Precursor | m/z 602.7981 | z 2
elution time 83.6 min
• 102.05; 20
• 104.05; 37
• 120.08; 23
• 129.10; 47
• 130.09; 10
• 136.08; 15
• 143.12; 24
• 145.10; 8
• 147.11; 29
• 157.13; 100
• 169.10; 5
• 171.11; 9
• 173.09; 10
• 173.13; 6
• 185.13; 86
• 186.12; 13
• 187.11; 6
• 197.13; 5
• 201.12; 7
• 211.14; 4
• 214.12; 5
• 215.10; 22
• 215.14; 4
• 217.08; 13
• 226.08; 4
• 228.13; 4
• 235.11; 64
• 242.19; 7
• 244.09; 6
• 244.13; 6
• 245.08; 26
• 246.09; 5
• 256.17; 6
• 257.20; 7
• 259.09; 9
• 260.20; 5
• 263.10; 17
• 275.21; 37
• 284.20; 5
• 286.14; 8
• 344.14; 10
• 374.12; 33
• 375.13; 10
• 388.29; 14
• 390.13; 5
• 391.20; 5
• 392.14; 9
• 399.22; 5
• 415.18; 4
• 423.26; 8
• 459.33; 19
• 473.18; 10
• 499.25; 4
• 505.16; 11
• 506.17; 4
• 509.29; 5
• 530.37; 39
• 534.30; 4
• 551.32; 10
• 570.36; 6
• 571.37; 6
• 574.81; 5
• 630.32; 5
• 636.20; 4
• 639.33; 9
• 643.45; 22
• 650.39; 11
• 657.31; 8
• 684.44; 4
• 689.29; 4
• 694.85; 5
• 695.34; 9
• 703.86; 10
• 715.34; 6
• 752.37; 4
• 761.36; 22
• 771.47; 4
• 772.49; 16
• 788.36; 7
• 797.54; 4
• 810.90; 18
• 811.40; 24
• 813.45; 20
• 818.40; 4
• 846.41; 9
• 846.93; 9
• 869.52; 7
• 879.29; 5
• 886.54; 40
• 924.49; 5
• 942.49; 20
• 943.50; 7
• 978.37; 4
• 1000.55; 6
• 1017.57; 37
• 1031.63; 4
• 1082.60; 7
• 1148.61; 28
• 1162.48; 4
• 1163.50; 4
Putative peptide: DFEYVQYLK
Conf.: 99%
Modifications: none
Chemical formula: C58H81N11O17
Monoisotopic mass: 1203.5812 Da
Mass error: +0.4 ppm
Share of listed intensity explained: 24%
Cleavages seen: 7 of 8
Measured neutral mass: 1203.582 Da
Order not shown by the fragments: D1-F2
Fragment assignments:
102.05	imm(E)
120.08	imm(F)
129.10	y1-H2O+
130.09	y1-NH3+
136.08	imm(Y)
147.11	y1+
235.11	a2+
242.19	y2-H2O+
260.20	y2+
263.10	b2+
392.14	b3+
423.26	y3+
534.30	y4-NH3+
551.32	y4+
650.39	y5+
813.45	y6+
924.49	y7-H2O+
942.49	y7+
Another precursor seems to contribute: LAVDEEMMNEIAAIKK/3 at m/z 602.31, with b2+ 185.13, y2+ 275.21, b3+ 284.20, y3+ 388.29, b4+ 399.22, y4+ 459.33, y5+ 530.37, y6+ 643.45, b6+ 657.31, y7+ 772.49, b7+ 788.36, y8+ 886.54, y9+ 1017.57, y10+ 1148.61

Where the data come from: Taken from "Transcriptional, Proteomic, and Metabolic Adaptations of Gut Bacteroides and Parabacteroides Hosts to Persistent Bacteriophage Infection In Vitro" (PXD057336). The protein sample was treated with trypsin for digestion. Which instrument and fragmentation? Orbitrap Exploris 480 and HCD.